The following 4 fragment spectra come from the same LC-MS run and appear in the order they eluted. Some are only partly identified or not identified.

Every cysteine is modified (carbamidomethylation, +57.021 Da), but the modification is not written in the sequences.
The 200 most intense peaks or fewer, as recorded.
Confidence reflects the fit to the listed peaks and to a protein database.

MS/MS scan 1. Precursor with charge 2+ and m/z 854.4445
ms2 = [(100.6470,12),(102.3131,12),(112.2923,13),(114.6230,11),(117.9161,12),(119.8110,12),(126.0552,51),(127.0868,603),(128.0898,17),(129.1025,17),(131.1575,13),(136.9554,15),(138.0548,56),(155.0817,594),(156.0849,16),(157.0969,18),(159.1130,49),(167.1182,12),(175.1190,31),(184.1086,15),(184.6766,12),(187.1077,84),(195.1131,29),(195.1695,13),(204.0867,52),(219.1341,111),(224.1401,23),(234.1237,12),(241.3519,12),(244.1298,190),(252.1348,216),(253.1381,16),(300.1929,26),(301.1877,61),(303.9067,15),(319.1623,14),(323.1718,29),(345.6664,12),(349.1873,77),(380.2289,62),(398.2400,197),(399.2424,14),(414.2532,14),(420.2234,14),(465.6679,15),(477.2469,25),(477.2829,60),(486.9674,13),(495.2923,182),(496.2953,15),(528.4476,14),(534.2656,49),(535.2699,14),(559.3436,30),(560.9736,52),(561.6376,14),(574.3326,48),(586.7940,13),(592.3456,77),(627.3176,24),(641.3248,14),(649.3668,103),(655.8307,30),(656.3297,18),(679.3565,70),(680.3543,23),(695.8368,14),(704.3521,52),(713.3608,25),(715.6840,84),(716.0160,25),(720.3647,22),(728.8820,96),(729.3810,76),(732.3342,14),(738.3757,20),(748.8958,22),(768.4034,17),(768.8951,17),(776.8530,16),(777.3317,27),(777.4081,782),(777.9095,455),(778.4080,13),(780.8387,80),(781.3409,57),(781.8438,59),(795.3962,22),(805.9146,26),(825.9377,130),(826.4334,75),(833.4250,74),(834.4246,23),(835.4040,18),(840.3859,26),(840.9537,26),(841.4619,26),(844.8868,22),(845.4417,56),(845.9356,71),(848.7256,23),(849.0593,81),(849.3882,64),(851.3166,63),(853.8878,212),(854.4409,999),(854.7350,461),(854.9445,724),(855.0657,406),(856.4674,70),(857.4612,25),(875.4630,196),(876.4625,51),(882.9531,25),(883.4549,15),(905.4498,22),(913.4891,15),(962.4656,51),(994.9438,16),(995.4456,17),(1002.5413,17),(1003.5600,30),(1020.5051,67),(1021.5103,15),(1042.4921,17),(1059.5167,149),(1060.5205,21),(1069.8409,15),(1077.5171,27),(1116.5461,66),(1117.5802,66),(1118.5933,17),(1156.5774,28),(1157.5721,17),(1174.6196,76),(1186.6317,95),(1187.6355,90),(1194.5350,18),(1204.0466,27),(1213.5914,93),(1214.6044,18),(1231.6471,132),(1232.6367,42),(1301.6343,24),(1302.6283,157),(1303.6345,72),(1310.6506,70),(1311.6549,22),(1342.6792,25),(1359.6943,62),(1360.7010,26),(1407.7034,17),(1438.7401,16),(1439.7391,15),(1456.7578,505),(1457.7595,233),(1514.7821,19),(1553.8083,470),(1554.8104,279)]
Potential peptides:
1. GPPPQGGNKPQ(+0.98)GPPPPGK, 99%
Fragment assignments: 854.4409 = p^2, 777.4081 = y16^2, 854.9445 = p^2+i, 127.0868 = a2, 155.0817 = b2, 1456.7578 = y15, 1553.8083 = y16, 777.9095 = y16^2+i, 1554.8104 = y16+i, 1457.7595 = y15+i, 252.1348 = b3, 398.2400 = y4, 875.4630 = y9, 495.2923 = y5, 1059.5167 = b11, 1231.6471 = y13, 825.9377 = y17^2, 649.3668 = y7, 728.8820 = y15^2, 1213.5914 = b13, 187.1077 = y2-17, 349.1873 = b4, 592.3456 = y6, 1174.6196 = y12, 729.3810 = y15^2+i, 826.4334 = y17^2+i, 833.4250 = b9, 845.9356 = p-17^2, 1310.6506 = b14, 1116.5461 = b12, 380.2289 = y4-18, 1359.6943 = y14, 301.1877 = y3, 845.4417 = p-18^2, 704.3521 = b15^2, 876.4625 = y9+i, 534.2656 = b6, 655.8307 = b14^2, 1003.5600 = y10, 195.1131 = int(PP), 323.1718 = int(PPQ), 1360.7010 = y14+i, 477.2469 = b5, 1342.6792 = y14-17, 834.4246 = b9+i, 224.1401 = a3, 1311.6549 = b14+i, 720.3647 = y15-17^2, 1060.5205 = b11+i, 656.3297 = b14^2+i, 1214.6044 = b13+i, 129.1025 = y1-18, 128.0898 = a2+i, 768.8951 = y16-17^2, 1407.7034 = b15, 1042.4921 = b11-17, 156.0849 = b2+i, 253.1381 = b3+i, 496.2953 = y5+i, 420.2234 = int(PPPQ), 399.2424 = y4+i, 535.2699 = b6+i, 695.8368 = b15-17^2, 778.4080 = y16^2+2i, 234.1237 = b3-18, 167.1182 = int(PP-28)

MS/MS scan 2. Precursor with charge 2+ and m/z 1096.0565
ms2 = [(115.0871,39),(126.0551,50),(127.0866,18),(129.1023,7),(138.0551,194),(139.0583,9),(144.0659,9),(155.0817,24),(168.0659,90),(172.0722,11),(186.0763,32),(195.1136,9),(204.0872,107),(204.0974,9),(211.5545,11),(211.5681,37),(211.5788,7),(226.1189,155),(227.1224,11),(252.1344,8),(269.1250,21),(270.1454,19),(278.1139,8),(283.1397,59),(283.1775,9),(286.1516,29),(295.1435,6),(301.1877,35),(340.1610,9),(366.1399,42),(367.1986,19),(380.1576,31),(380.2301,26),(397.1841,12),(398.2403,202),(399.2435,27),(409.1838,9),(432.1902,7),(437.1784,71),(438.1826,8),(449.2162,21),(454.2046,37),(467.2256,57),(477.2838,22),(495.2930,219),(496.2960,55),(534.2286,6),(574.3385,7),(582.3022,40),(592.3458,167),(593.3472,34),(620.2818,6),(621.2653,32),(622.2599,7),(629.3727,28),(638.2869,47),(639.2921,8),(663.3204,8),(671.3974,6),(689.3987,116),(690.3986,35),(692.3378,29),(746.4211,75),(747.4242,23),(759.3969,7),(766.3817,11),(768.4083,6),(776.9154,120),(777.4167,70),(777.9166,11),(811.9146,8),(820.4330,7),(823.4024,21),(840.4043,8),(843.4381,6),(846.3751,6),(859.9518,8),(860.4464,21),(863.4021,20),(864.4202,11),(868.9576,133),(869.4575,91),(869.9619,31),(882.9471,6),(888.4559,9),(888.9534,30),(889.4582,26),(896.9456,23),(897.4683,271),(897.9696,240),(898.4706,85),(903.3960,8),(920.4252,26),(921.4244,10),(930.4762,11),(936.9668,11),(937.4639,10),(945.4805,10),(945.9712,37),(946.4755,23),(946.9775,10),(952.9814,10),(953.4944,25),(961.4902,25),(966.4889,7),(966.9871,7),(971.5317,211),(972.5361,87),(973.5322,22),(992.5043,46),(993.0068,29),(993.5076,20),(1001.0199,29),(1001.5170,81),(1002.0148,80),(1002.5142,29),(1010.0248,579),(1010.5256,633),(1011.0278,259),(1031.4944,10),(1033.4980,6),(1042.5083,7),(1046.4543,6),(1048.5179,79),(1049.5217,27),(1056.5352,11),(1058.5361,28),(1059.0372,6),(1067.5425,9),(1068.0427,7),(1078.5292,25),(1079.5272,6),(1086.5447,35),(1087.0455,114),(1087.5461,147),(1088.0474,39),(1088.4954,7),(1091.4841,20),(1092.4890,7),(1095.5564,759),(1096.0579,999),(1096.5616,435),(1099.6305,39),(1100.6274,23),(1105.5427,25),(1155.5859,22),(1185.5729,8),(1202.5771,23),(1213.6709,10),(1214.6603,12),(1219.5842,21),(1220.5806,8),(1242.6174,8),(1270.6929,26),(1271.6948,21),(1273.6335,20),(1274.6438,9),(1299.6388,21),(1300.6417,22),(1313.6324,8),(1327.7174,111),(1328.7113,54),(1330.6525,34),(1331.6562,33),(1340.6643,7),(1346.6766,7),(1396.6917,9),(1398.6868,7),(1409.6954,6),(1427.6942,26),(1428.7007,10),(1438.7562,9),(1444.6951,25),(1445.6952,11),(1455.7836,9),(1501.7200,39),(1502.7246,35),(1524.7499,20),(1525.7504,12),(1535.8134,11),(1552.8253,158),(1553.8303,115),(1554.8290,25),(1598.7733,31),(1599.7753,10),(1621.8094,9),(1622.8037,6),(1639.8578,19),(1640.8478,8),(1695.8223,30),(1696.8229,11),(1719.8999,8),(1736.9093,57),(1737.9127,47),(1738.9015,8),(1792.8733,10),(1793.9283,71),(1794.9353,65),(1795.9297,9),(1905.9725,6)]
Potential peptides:
1. GNPQGPSPQGGNKPQGPPPPPGK via the M+1 peak, 90%
Fragment assignments: 1096.0579 = p^2+i, 1095.5564 = p^2, 1010.5256 = y21^2+i, 1010.0248 = y21^2, 1096.5616 = p^2+2i, 897.4683 = y19^2, 1011.0278 = y21^2+2i, 897.9696 = y19^2+i, 495.2930 = y5, 971.5317 = y10, 398.2403 = y4, 592.3458 = y6, 1552.8253 = y16, 226.1189 = int(PQ), 1087.5461 = p-17^2+i, 868.9576 = y18^2, 776.9154 = y16^2, 689.3987 = y7, 1553.8303 = y16+i, 1087.0455 = p-17^2, 1327.7174 = y14, 869.4575 = y18^2+i, 972.5361 = y10+i, 898.4706 = y19^2+2i, 1001.5170 = y21-17^2, 1002.0148 = y21-17^2+i, 746.4211 = y8, 1793.9283 = y19, 437.1784 = b5-17, 777.4167 = y16^2+i, 1794.9353 = y19+i, 283.1397 = int(PQG), 467.2256 = int(PQGPS), 1736.9093 = y18, 496.2960 = y5+i, 1328.7113 = y14+i, 638.2869 = b7, 1737.9127 = y18+i, 582.3022 = int(PQGGNK), 1088.0474 = p-17^2+2i, 1099.6305 = y11, 1501.7200 = b16, 454.2046 = b5, 1502.7246 = b16+i, 301.1877 = y3, 690.3986 = y7+i, 1086.5447 = p-18^2, 593.3472 = y6+i, 621.2653 = b7-17, 869.9619 = y18^2+2i, 1598.7733 = b17, 380.1576 = b4-17, 1695.8223 = b18, 888.9534 = y19-17^2, 1001.0199 = y21-18^2, 1002.5142 = y21-17^2+2i, 1058.5361 = y22-17^2, 399.2435 = y4+i, 380.2301 = y4-18, 920.4252 = b10, 1270.6929 = y13, 889.4582 = y19-17^2+i, 1554.8290 = y16+2i, 1444.6951 = b15, 961.4902 = y20^2, 155.0817 = int(GP), 1100.6274 = y11+i, 747.4242 = y8+i, 896.9456 = b19^2, 973.5322 = y10+2i, 1219.5842 = b13, 1271.6948 = y13+i, 269.1250 = b3, 860.4464 = y18-17^2, 863.4021 = b9, 1091.4841 = b12, 1639.8578 = y17, 127.0866 = int(GP-28), 397.1841 = b4, 227.1224 = int(PQ)+i, 172.0722 = b2, 1696.8229 = b18+i, 1445.6952 = b15+i, 777.9166 = y16^2+2i, 1792.8733 = b19, 921.4244 = b10+i, 1213.6709 = y12, 1599.7753 = b17+i, 952.9814 = y20-17^2, 283.1775 = y3-18, 195.1136 = int(PP), 1438.7562 = y15-17, 1795.9297 = y19+2i, 888.4559 = y19-18^2, 1455.7836 = y15, 340.1610 = int(NPQ), 1220.5806 = b13+i, 639.2921 = b7+i, 1640.8478 = y17+i, 903.3960 = b10-17, 859.9518 = y18-18^2, 438.1826 = b5-17+i, 811.9146 = y17-17^2, 1738.9015 = y18+2i, 252.1344 = int(GPP), 820.4330 = y17^2, 129.1023 = y1-18, 1092.4890 = b12+i, 846.3751 = b9-17, 620.2818 = b7-18, 534.2286 = b6-17, 768.4083 = y16-17^2, 1059.0372 = y22-17^2+i

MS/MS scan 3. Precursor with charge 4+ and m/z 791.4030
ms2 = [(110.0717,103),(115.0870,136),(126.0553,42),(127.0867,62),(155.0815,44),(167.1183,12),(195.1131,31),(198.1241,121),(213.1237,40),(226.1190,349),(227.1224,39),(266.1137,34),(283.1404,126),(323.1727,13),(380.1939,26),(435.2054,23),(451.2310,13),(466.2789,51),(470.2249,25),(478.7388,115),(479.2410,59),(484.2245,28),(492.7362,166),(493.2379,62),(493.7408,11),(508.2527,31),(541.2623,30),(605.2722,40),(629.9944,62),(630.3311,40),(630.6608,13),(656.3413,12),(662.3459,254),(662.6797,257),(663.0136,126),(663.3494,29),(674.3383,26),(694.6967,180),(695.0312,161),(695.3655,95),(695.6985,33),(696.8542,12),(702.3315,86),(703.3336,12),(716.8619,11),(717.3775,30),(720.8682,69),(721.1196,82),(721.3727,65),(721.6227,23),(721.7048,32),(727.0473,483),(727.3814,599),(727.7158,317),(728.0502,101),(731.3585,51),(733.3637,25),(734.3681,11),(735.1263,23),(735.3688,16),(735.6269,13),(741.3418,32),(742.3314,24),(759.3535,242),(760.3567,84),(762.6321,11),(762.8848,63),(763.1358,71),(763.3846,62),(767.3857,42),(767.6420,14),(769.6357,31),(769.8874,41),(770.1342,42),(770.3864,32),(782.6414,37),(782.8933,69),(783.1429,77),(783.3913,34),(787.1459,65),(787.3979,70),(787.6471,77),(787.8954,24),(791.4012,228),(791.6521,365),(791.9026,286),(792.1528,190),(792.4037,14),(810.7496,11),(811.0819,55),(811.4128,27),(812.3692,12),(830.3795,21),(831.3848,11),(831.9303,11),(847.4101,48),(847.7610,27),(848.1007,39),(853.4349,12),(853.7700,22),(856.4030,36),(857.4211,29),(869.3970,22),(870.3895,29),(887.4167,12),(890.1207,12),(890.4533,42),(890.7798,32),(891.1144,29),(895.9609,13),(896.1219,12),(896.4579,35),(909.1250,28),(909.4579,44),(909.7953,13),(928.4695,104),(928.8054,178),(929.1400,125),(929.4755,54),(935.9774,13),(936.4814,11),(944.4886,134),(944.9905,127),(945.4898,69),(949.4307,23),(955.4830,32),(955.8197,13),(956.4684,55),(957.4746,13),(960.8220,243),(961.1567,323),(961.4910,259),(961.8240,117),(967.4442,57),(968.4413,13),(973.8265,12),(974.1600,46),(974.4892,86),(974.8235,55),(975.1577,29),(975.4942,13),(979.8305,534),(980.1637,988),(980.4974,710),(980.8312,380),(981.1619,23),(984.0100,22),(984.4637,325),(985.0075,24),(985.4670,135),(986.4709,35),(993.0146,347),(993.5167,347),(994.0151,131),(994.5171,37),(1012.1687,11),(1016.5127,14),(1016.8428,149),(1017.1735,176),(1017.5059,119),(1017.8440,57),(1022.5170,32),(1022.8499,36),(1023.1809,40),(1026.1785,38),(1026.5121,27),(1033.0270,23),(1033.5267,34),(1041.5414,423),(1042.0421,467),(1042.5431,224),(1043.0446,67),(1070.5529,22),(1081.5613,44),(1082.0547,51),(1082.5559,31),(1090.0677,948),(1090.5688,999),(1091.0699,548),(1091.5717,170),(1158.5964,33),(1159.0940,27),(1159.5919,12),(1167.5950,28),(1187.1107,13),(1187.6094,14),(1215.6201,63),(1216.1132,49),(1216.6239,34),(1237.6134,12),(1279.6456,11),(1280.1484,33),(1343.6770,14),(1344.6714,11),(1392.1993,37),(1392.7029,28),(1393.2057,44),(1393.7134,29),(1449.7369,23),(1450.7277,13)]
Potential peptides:
1. PQGPPQQGGHPPPPQGRPQGPPQQGGHPRPP, 99%
Fragment assignments: 1090.5688 = y21^2+i, 980.1637 = y29^3+i, 1090.0677 = y21^2, 980.4974 = y29^3+2i, 727.3814 = y21^3+i, 1091.0699 = y21^2+2i, 979.8305 = y29^3, 727.0473 = y21^3, 1042.0421 = y20^2+i, 1041.5414 = y20^2, 980.8312 = y29^3+3i, 791.6521 = p^4+i, 226.1190 = b2, 993.0146 = y19^2, 993.5167 = y19^2+i, 984.4637 = b10, 961.1567 = y28^3+i, 727.7158 = y21^3+2i, 791.9026 = p^4+2i, 961.4910 = y28^3+2i, 662.6797 = y19^3+i, 662.3459 = y19^3, 960.8220 = y28^3, 791.4012 = p^4, 1042.5431 = y20^2+2i, 792.1528 = p^4+3i, 694.6967 = y20^3, 928.8054 = y27^3+i, 1091.5717 = y21^2+3i, 492.7362 = b10^2, 695.0312 = y20^3+i, 985.4670 = b10+i, 944.4886 = y18^2, 994.0151 = y19^2+2i, 944.9905 = y18^2+i, 663.0136 = y19^3+2i, 283.1404 = b3, 929.1400 = y27^3+2i, 198.1241 = a2, 961.8240 = y28^3+3i, 478.7388 = y9-17^2, 928.4695 = y27^3, 110.0717 = Imm-H, 728.0502 = y21^3+3i, 695.3655 = y20^3+2i, 721.1196 = y28^4+i, 787.6471 = p-17^4+2i, 787.3979 = p-17^4+i, 720.8682 = y28^4, 945.4898 = y18^2+2i, 1043.0446 = y20^2+3i, 721.3727 = y28^4+2i, 787.1459 = p-17^4, 1215.6201 = y24^2, 493.2379 = b10^2+i, 127.0867 = int(GP-28), 629.9944 = y18^3, 479.2410 = y9-17^2+i, 967.4442 = b10-17, 956.4684 = y9-17, 929.4755 = y27^3+3i, 1082.0547 = y21-17^2+i, 466.2789 = y4, 1216.1132 = y24^2+i, 847.4101 = b9, 1393.2057 = y27^2+2i, 1081.5613 = y21-17^2, 155.0815 = int(GP), 1023.1809 = y30^3+2i, 630.3311 = y18^3+i, 213.1237 = y2, 227.1224 = b2+i, 1392.1993 = y27^2, 994.5171 = y19^2+3i, 1022.8499 = y30^3+i, 986.4709 = b10+2i, 896.4579 = y26^3+i, 1033.5267 = y20-17^2+i, 266.1137 = b3-17, 1216.6239 = y24^2+2i, 1280.1484 = y25^2+i, 1158.5964 = y22^2, 695.6985 = y20^3+3i, 1022.5170 = y30^3, 508.2527 = int(PPQQG), 1082.5559 = y21-17^2+2i, 195.1131 = y2-18, 541.2623 = b11^2, 717.3775 = y7, 663.3494 = y19^3+3i, 1393.7134 = y27^2+3i, 1392.7029 = y27^2+i, 484.2245 = b10-17^2, 1167.5950 = y11, 1159.0940 = y22^2+i, 380.1939 = b4, 733.3637 = b7, 787.8954 = p-17^4+3i, 735.1263 = y29^4, 721.6227 = y28^4+3i, 1449.7369 = y14, 1033.0270 = y20-17^2, 1070.5529 = y10, 853.7700 = y25^3+i, 830.3795 = b9-17, 1343.6770 = y26^2, 1016.5127 = b30^3, 1187.6094 = y23^2+i, 895.9609 = y17^2, 968.4413 = b10-17+i, 630.6608 = y18^3+2i, 1187.1107 = y23^2, 451.2310 = int(PPQQ), 957.4746 = y9-17+i, 323.1727 = int(PPQ), 935.9774 = y18-17^2, 853.4349 = y25^3, 1159.5919 = y22^2+2i, 896.1219 = y26^3, 493.7408 = b10^2+2i, 831.3848 = b9-17+i, 734.3681 = b7+i, 1279.6456 = y25^2, 810.7496 = y24^3, 936.4814 = y18-17^2+i, 831.9303 = y16^2, 716.8619 = y14-17^2

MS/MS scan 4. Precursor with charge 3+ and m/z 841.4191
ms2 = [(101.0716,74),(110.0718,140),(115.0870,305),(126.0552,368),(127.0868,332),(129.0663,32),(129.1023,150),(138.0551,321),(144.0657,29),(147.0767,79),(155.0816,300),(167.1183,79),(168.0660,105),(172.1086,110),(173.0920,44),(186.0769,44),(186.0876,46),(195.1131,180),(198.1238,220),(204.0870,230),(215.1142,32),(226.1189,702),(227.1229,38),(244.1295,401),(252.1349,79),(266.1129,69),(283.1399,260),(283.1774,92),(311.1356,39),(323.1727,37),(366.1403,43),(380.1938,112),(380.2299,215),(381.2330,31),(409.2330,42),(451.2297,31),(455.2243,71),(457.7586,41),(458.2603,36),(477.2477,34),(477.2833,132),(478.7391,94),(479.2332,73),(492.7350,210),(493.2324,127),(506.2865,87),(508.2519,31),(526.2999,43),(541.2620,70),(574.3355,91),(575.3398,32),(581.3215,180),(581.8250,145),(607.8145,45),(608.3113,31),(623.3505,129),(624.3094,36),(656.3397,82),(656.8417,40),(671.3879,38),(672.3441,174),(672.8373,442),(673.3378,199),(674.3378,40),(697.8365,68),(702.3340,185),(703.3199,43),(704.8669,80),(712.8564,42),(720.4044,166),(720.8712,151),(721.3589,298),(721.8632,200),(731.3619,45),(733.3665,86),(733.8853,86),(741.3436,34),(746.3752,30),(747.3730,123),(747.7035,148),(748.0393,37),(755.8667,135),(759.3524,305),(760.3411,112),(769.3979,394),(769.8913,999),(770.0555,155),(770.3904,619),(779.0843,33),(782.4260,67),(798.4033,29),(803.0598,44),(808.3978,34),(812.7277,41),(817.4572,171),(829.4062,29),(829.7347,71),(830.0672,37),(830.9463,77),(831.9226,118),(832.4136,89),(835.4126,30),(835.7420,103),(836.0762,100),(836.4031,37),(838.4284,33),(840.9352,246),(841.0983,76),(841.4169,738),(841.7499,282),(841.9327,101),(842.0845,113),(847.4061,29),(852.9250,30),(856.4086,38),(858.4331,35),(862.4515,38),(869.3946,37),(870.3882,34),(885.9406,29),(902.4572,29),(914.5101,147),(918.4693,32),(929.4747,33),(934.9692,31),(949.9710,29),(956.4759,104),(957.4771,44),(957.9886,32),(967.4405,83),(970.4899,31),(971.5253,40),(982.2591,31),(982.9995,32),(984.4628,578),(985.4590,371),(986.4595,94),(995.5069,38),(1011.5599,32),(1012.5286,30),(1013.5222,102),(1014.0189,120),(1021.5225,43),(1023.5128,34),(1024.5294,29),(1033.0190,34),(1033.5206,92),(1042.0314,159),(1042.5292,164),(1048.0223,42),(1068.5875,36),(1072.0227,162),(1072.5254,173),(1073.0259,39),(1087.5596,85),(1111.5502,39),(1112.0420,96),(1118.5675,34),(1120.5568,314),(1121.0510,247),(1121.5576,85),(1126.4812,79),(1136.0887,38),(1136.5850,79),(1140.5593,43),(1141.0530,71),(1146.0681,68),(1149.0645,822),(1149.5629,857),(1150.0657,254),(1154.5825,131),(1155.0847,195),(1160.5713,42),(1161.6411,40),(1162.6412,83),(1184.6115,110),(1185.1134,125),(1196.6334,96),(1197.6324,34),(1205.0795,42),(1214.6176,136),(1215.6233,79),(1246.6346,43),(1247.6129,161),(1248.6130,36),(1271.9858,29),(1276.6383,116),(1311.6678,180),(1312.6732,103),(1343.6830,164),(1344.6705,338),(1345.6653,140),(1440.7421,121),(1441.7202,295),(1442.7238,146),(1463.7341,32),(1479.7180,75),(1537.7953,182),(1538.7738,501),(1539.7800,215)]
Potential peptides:
1. PQGPPQQGGHPPPPQGRPQGPPQ(+0.98)QG, 30%
2. PQGPPQQGGHPPPPQGRPQ(+0.98)GPPQQG, 30%
3. PQGPPQQGGHPPPPQ(+0.98)GRPQGPPQQG, 20%
4. other, 20%
Fragment assignments (top candidate): 769.8913 = y15^2, 1149.5629 = y23^2+i, 1149.0645 = y23^2, 841.4169 = p^3, 226.1189 = b2, 770.3904 = y15^2+i, 984.4628 = b10, 1538.7738 = y15, 672.8373 = y13^2, 985.4590 = b10+i, 1344.6705 = y13, 127.0868 = int(GP-28), 1120.5568 = y22^2, 155.0816 = int(GP), 721.3589 = y14^2, 1441.7202 = y14, 841.7499 = p^3+i, 283.1399 = b3, 1150.0657 = y23^2+2i, 1121.0510 = y22^2+i, 198.1238 = a2, 1539.7800 = y15+i, 492.7350 = b10^2, 721.8632 = y14^2+i, 673.3378 = y13^2+i, 195.1131 = int(PP), 1072.5254 = y21^2+i, 1072.0227 = y21^2, 1247.6129 = y12, 747.7035 = y22^3+i, 1442.7238 = y14+i, 1345.6653 = y13+i, 110.0718 = Imm-H, 493.2324 = b10^2+i, 747.3730 = y22^3, 842.0845 = p^3+2i, 380.1938 = b4, 956.4759 = a10, 835.7420 = p-17^3, 836.0762 = p-17^3+i, 1112.0420 = y22-17^2, 986.4595 = b10+2i, 733.3665 = b7, 1121.5576 = y22^2+2i, 967.4405 = b10-17, 167.1183 = int(PP-28), 252.1349 = int(GPP), 101.0716 = Imm-Q, 1141.0530 = y23-17^2+i, 541.2620 = b11^2, 266.1129 = b3-17, 186.0876 = y2-18, 957.4771 = a10+i, 1140.5593 = y23-17^2, 1160.5713 = b12-18, 712.8564 = y14-17^2, 1073.0259 = y21^2+2i, 227.1229 = b2+i, 836.4031 = p-17^3+2i, 323.1727 = int(PPQ), 748.0393 = y22^3+2i, 1248.6130 = y12+i, 624.3094 = y12^2, 477.2477 = b5, 1023.5128 = y20^2, 838.4284 = y16^2, 451.2297 = int(PPQQ), 508.2519 = int(PPQQG), 835.4126 = p-18^3, 847.4061 = b9, 829.4062 = b9-18

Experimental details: The sample material stems from Homo sapiens. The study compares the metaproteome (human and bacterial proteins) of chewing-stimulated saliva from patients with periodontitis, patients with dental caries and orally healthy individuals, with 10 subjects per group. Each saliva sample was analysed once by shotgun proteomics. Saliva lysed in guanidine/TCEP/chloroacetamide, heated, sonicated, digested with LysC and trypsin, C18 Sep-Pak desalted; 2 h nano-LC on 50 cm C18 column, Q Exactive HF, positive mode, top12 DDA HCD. Experimental condition: material: stimulated saliva; extract: LysC and trypsin digest; method: nano-LC C18 reversed phase, Q Exactive HF, top12 DDA HCD. These are HCD spectra.